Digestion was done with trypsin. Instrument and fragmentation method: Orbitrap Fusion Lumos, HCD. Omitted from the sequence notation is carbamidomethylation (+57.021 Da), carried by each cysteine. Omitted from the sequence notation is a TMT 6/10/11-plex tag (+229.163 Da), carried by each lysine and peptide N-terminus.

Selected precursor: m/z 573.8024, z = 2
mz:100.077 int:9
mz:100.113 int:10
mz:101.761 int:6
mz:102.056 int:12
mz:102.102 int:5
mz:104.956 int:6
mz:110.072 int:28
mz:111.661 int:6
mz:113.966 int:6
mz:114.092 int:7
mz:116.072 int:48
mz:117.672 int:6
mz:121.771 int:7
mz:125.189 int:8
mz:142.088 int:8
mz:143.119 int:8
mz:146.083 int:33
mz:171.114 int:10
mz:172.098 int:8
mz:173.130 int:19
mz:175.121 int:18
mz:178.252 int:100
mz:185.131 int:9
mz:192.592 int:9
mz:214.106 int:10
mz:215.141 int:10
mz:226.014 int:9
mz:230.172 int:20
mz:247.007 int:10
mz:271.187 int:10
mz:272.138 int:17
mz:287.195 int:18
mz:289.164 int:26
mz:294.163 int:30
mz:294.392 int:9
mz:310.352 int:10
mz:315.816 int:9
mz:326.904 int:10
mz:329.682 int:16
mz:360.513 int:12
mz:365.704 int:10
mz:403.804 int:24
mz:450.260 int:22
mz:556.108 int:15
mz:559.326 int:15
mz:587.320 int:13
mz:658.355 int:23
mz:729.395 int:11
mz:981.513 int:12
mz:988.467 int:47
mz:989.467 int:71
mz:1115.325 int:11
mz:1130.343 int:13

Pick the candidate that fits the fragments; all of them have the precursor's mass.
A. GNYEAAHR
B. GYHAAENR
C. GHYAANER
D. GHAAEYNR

Best fit: B

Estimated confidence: near certain
Annotated peaks:
175.121: y1 +R
289.164: y2 +N
287.195: b1 +G
450.260: b2 +Y
587.320: b3 +H
658.355: b4 +A
329.682: b4++
729.395: b5 +A
272.138: y2-NH3
559.326: a3
102.056: imm. E
110.072: imm. H
230.172: cleaved tag